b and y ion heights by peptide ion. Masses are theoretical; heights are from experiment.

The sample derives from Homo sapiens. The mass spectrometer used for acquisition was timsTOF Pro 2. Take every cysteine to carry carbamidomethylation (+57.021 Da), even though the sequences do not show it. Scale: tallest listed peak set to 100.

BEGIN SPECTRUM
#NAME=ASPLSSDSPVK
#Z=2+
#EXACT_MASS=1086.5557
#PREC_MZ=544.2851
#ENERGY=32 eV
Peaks
430.2660|24.8 <y4>
456.2453|42.6 <b5>
545.2930|27.7 <y5>
632.3250|51.7 <y6>
719.3570|100.0 <y7>
832.4411|46.3 <y8>
842.3890|18.6 <b9>
929.4938|14.5 <y9>
END SPECTRUM

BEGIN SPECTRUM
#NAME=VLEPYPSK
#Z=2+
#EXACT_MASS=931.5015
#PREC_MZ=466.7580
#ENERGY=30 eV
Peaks
234.1448|42.7 <y2>
331.1976|80.0 <y3>
494.2609|100.0 <y4>
591.3137|47.3 <y5>
699.3712|50.9 <b6>
720.3563|60.9 <y6>
833.4404|46.4 <y7>
END SPECTRUM

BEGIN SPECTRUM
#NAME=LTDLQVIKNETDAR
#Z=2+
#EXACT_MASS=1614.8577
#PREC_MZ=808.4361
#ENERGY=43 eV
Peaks
215.1390|100.0 <b2>
246.1561|24.1 <y2>
330.1660|29.6 <b3>
361.1830|33.2 <y3>
443.2500|30.7 <b4>
462.2307|36.7 <y4>
571.3086|27.1 <b5>
591.2733|41.7 <y5>
670.3770|73.9 <b6>
705.3162|84.9 <y6>
783.4611|17.6 <b7>
833.4112|30.7 <y7>
911.5560|28.1 <b8>
946.4952|34.2 <y8>
1025.5990|5.5 <b9>
1045.5636|40.7 <y9>
1154.6416|27.1 <b10>
1173.6222|34.2 <y10>
1286.7063|18.6 <y11>
1370.7162|11.6 <b12>
1401.7333|20.6 <y12>
END SPECTRUM

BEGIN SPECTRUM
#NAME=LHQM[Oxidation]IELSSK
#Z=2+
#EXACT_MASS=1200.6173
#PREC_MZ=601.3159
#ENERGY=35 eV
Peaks
251.1503|100.0 <b2>
321.1768|61.1 <y3>
379.2088|83.2 <b3>
434.2609|69.0 <y4>
526.2442|43.4 <b4>
563.3035|37.2 <y5>
639.3283|46.9 <b5>
676.3876|28.3 <y6>
768.3709|40.7 <b6>
823.4230|66.4 <y7>
881.4550|47.8 <b7>
951.4816|43.4 <y8>
968.4870|51.3 <b8>
1055.5190|49.6 <b9>
1088.5405|42.5 <y9>
END SPECTRUM

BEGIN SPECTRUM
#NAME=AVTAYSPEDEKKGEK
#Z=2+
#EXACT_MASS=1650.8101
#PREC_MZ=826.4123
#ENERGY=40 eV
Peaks
461.2718|100.0 <y4>
506.2609|62.0 <b5>
589.3668|27.0 <y5>
593.2930|55.0 <b6>
690.3457|41.0 <b7>
718.4094|70.0 <y6>
962.4789|69.0 <y8>
1059.5317|58.0 <y9>
1146.5637|51.0 <y10>
END SPECTRUM

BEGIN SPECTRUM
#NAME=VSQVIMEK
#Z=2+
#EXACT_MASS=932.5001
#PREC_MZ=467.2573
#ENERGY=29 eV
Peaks
276.1554|12.0 <y2>
315.1663|23.2 <b3>
407.1959|39.8 <y3>
414.2347|25.5 <b4>
520.2800|51.0 <y4>
527.3188|18.9 <b5>
619.3484|14.3 <y5>
747.4069|18.5 <y6>
834.4390|100.0 <y7>
END SPECTRUM